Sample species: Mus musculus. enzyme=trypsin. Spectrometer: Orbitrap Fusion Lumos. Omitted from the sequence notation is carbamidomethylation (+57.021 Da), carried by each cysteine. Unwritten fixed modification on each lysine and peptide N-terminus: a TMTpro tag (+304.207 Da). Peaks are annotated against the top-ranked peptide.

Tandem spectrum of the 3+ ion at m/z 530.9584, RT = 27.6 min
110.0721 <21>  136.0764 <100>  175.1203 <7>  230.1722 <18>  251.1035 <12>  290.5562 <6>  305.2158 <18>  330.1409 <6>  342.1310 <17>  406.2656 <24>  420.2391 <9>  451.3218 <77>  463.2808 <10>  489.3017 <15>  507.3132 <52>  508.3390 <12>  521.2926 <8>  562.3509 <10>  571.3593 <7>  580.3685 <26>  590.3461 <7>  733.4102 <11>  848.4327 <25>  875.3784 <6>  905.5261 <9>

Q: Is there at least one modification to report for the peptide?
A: No.

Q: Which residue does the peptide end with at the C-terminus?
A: The residue is lysine (K).

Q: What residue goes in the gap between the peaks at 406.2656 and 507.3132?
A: The gap equals 101.0476 and corresponds to threonine (T), which has a residue mass of 101.0477.

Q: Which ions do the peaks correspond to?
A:
451.3218: y_1
580.3685: y_2
406.2656: b_1
507.3132: b_2
733.4102: b_4
848.4327: b_5
562.3509: y_2-H2O
489.3017: b_2-H2O
342.1310: int. PED
136.0764: Imm-Y
305.2158: whole tag

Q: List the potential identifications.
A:
1) TTPEDYEK 0.99

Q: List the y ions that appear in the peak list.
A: y1 and y2.